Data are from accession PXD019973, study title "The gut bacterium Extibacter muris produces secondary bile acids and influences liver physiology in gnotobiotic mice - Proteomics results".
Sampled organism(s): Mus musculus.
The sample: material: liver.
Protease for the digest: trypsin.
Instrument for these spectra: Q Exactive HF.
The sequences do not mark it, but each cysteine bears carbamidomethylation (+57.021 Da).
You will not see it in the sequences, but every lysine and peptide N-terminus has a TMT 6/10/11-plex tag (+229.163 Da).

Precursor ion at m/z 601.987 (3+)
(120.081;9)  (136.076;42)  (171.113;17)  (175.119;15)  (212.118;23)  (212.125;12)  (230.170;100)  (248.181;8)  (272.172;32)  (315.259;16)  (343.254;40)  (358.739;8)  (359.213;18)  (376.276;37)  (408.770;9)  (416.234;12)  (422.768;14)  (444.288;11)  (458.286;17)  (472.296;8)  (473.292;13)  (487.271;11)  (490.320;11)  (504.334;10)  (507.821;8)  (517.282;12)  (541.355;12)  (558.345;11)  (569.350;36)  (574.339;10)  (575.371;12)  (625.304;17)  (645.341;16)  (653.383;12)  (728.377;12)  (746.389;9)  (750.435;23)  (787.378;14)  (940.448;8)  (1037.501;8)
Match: IPEPTPTVDSHEPR
Reliability: very strong, 99%
Monoisotopic mass: 1802.9366 Da
Explained intensity: 40%
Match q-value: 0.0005
From protein: Jupiter microtubule associated homolog 2 (Jpt2, Q6PGH2)
Species: Mus musculus
Observed mass: 1802.939 Da
Order not shown by the fragments: P2-E3, P4-T5, T7-D9, S10-E12
Matched peaks:
y1: 175.119
intact tag: 230.170
y2: 272.172
a1: 315.259
b1: 343.254
a3: 541.355
b3: 569.350
y5: 625.304
y8: 940.448
y9: 1037.501